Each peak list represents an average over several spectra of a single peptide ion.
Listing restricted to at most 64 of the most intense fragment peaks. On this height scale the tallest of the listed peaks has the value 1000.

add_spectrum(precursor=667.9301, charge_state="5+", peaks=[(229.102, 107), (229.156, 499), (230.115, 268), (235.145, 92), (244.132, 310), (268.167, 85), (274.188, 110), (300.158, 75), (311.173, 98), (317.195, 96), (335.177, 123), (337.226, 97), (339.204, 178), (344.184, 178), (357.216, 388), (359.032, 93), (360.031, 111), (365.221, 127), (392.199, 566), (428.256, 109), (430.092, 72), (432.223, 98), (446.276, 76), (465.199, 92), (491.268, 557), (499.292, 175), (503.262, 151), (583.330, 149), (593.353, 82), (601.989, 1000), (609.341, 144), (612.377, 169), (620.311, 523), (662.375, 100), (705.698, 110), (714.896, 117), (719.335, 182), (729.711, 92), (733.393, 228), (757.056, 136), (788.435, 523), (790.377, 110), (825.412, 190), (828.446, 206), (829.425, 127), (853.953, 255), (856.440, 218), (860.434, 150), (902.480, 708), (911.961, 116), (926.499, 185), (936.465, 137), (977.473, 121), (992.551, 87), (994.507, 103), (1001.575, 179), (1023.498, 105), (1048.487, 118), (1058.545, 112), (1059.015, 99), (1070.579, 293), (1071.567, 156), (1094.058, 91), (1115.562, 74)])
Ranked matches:
  DKLAAITDWTAEN[Deamidated]VHHAIQATADELEVGMGK - 99%
Modified residues: deamidation on N13; Formula: C144H227N39O50S; Calculated monoisotopic mass: 3334.6140 Da; Matched intensity: 35%; Bonds covered: 17 of 30; Order not shown by the fragments: D1-K2, T7-D8, W9-T10, A11-I18, T21-A22, M29-K31
Peak assignments: y4 (392.199), y5 (491.268), y6 (620.311), b3 (357.216), b2 (244.132), y7 (733.393), b8 (828.446), b23^3 (825.412), b3-H2O (339.204), b5 (499.292), b6 (612.377), y3 (335.177), y9 (977.473), b19^2 (1058.545), b4 (428.256), b18^2 (994.507), b20^3 (729.711), b20^2 (1094.058), b10 (1115.562)

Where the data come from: This sample is of Escherichia coli origin. Fragmentation type: HCD.